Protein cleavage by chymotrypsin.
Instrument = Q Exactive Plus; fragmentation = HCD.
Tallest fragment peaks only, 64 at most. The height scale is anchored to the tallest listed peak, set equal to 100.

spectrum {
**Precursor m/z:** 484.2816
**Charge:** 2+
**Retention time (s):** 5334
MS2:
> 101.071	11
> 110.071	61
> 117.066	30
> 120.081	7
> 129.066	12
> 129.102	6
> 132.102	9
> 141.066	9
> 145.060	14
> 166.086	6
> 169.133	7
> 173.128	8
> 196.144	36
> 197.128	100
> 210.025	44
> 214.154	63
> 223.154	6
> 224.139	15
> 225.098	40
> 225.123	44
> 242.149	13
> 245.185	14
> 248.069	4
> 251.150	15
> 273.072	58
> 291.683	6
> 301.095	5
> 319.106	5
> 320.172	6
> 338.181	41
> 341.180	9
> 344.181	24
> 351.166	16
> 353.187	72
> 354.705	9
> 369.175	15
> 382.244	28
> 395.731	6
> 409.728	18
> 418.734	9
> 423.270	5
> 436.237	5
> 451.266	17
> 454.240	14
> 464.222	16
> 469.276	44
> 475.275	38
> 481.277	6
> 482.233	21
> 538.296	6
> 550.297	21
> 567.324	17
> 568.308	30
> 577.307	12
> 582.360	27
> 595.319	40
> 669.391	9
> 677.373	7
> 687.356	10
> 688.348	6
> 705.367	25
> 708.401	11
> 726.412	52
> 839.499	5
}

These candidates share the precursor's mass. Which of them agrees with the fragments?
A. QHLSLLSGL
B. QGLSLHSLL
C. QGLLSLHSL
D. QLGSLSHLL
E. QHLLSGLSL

D
Matched b and y fragment ions: 3 for A, 8 for B, 5 for C, 11 for D and 3 for E.

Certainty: high
Annotation:
mz,ion
132.102,y(1)
245.185,y(2)
382.244,y(3)
469.276,y(4)
582.360,y(5)
291.683,y(5)++
669.391,y(6)
726.412,y(7)
839.499,y(8)
242.149,b(2)
418.734,b(8)++
451.266,y(4)-H2O
708.401,y(7)-H2O
354.705,y(7)-H2O++
224.139,b(2)-H2O
225.123,b(2)-NH3
369.175,b(4)-NH3
481.277,b(5)-H2O
568.308,b(6)-H2O
705.367,b(7)-H2O
353.187,b(7)-H2O++
409.728,b(8)-H2O++
101.071,a(1)
214.154,a(2)
475.275,prec-H2O++
117.066,internal GS-CO
145.060,internal GS
223.154,internal HL-CO
225.098,internal SH
251.150,internal HL
320.172,internal LSH-H2O
338.181,internal LSH
110.071,imm. H